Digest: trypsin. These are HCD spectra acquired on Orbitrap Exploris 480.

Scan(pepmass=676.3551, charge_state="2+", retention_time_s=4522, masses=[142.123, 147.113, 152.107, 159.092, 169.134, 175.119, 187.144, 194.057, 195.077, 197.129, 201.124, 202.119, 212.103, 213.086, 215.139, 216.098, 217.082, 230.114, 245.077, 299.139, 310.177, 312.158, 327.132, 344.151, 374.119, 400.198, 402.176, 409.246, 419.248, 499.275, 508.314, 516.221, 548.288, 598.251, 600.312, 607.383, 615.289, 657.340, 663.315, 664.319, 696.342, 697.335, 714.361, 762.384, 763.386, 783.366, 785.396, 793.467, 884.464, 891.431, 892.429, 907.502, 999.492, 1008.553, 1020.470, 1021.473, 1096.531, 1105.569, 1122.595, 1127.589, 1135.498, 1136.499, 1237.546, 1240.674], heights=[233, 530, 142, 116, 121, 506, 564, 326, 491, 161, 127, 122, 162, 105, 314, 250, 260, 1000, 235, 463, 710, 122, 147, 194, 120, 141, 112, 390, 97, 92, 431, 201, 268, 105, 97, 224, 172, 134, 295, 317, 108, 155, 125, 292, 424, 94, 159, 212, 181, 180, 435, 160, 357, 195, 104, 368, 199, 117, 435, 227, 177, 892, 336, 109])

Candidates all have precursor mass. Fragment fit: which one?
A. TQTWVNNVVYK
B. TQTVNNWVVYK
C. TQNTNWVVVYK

Answer: C (TQNTNWVVVYK). The number of matched b and y ions is 6 for A, 6 for B and 10 for C.

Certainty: very high
Ion assignments: y1 (147.113), y2 (310.177), y3 (409.246), y4 (508.314), y5 (607.383), y6 (793.467), y7 (907.502), y8 (1008.553), y9 (1122.595), b2 (230.114), y9-NH3 (1105.569), b2-H2O (212.103), b2-NH3 (213.086), b3-NH3 (327.132), a2 (202.119), internal NWV (400.198), internal TNW (402.176), internal NTNW (516.221), immonium W (159.092)
Probably mixed in: YYEANM[+15.9949]IKDVQFTYAR (3+), giving y1 (175.119), y5 (657.340), y6 (785.396), y7 (884.464), y8 (999.492), y9 (1127.589), y10 (1240.674)